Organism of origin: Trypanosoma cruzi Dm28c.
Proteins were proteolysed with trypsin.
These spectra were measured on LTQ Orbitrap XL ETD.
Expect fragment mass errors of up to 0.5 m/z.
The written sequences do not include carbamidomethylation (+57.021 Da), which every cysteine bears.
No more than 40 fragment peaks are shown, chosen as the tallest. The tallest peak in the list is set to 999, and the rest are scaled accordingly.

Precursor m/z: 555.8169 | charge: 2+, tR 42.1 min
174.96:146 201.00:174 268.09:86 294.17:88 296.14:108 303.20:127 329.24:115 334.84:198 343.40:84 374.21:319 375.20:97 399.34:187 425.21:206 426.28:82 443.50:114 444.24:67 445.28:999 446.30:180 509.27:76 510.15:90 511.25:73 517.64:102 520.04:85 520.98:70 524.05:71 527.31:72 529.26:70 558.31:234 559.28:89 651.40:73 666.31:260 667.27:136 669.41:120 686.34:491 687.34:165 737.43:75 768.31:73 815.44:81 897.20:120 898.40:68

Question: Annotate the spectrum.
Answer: y1 174.96, a3 268.09, b3 296.14, y2 303.20, y3 374.21, y3 13C 375.20, y7-H2O++ 399.34, b4 425.21, b4 13C 426.28, y8++ 444.24, y4 445.28, y4 13C 446.30, y5 558.31, y5 13C 559.28, b6 666.31, b6 13C 667.27, y6-NH3 669.41, y6 686.34, y6 13C 687.34, b7 737.43, y7 815.44

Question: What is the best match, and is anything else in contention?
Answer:
- (-17.03)-QLAEQLAAKR (prob. 99%)

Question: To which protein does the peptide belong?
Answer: Large ribosomal subunit protein eL19 domain-containing protein (ECC02_005963, A0A7J6Y3G4), residues 154 to 163 (not unique: other genes encoding it, 11).

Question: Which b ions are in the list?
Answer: b3, b4, b6 and b7.

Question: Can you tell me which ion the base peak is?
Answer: Peak m/z 445.28 -> y4: the last 4 residues (AAKR), charge 1+.